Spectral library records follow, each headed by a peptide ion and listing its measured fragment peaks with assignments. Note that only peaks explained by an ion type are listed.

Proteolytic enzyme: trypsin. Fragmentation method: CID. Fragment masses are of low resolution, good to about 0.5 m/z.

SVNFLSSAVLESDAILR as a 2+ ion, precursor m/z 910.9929
[
[587.26,359] = y5
[674.29,626] = y6
[675.31,364] = y6 isotope
[735.30,301] = b7
[736.20,158] = b7 isotope
[788.28,230] = b8-H2O
[803.28,1000] = y7
[804.38,456] = y7 isotope
[806.30,174] = b8
[887.35,421] = b9-H2O
[902.07,196] = p-H2O 2+
[916.31,303] = y8
[1015.41,345] = y9
[1018.37,280] = b10
[1019.36,193] = b10 isotope
[1173.55,154] = y11
[1234.43,232] = b12
[1235.45,193] = b12 isotope
[1260.49,196] = y12
[1261.54,166] = y12 isotope
]
Confidence: 0.99

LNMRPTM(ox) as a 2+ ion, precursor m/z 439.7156
[
[166.05,132] = y1
[211.11,144] = b2-NH3
[228.04,603] = b2
[249.11,296] = y2-H2O or b4-H2O 2+
[359.03,134] = b3
[364.04,328] = y3
[430.48,1000] = p-H2O 2+
[503.15,347] = y4-NH3
[504.26,99] = y4-NH3 isotope
[515.24,349] = b4
[516.36,152] = b4 isotope
[520.27,339] = y4
[521.41,102] = y4 isotope
[651.24,941] = y5
[652.19,280] = y5 isotope
[713.26,132] = b6
[765.23,117] = y6
]
Confidence: 0.95

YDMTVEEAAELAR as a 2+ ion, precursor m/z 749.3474
[
[261.12,53] = b2-H2O
[359.17,38] = y3
[488.22,100] = y4
[559.22,77] = y5
[592.17,74] = b5-H2O
[610.14,62] = b5
[630.22,70] = y6
[711.10,161] = a6
[740.49,128] = p-H2O 2+
[759.30,67] = y7
[888.27,230] = y8
[889.26,117] = y8 isotope
[992.23,1000] = b9-H2O
[993.04,493] = b9-H2O isotope
]
Confidence: 0.99

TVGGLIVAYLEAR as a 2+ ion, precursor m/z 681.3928
[
[246.06,222] = y2
[375.11,392] = y3
[410.13,291] = b5-H2O
[428.16,183] = b5
[488.20,446] = y4
[489.31,136] = y4 isotope
[523.21,600] = b6-H2O
[524.20,220] = b6-H2O isotope
[541.18,233] = b6
[622.26,246] = b7-H2O
[640.31,230] = b7
[651.18,742] = y5
[652.16,255] = y5 isotope
[693.24,198] = b8-H2O
[722.26,757] = y6
[723.23,312] = y6 isotope
[821.19,1000] = y7
[822.27,518] = y7 isotope
[856.46,201] = b9-H2O
[874.44,133] = b9
[934.39,558] = y8
[987.33,137] = b10
[1161.47,234] = y11
]
Confidence: 0.99